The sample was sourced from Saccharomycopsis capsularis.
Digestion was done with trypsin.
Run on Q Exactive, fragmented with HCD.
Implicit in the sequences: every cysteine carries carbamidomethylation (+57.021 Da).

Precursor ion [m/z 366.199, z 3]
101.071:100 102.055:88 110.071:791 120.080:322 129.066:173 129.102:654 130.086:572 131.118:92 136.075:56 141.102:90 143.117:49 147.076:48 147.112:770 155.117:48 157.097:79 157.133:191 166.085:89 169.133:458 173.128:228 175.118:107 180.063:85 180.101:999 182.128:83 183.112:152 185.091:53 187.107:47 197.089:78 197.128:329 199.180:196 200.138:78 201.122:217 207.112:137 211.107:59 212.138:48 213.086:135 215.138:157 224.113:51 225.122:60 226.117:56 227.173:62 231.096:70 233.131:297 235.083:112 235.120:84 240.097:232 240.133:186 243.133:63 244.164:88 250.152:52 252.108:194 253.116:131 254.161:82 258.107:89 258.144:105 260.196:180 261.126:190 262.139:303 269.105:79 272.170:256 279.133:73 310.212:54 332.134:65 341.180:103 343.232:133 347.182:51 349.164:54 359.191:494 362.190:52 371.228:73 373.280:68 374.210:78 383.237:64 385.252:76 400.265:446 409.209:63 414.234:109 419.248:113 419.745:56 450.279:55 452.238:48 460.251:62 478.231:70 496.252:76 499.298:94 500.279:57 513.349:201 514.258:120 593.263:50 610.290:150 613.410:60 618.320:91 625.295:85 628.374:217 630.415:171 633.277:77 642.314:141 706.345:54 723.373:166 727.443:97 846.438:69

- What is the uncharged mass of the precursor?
  The calculation (m/z − 1.00728) × 3 returns 1095.575 Da.

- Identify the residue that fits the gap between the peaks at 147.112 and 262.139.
  The difference is 115.027, which corresponds to aspartate (D), residue mass 115.027.

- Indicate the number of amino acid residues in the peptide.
  The peptide has 9 residues.

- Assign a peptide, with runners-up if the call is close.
  IM(ox)LLNHPDK - high, 99%

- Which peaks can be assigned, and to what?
  147.112  y1
262.139  y2
359.191  y3
180.101  y3(2+)
496.252  y4
610.290  y5
723.373  y6
362.190  y6(2+)
261.126  b2
374.210  b3
129.102  y1-H2O
130.086  y1-NH3
341.180  y3-H2O
593.263  y5-NH3
706.345  y6-NH3
197.128  b2-CH4SO
310.212  b3-CH4SO
233.131  a2
110.071  immonium H

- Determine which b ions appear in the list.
  b2 and b3.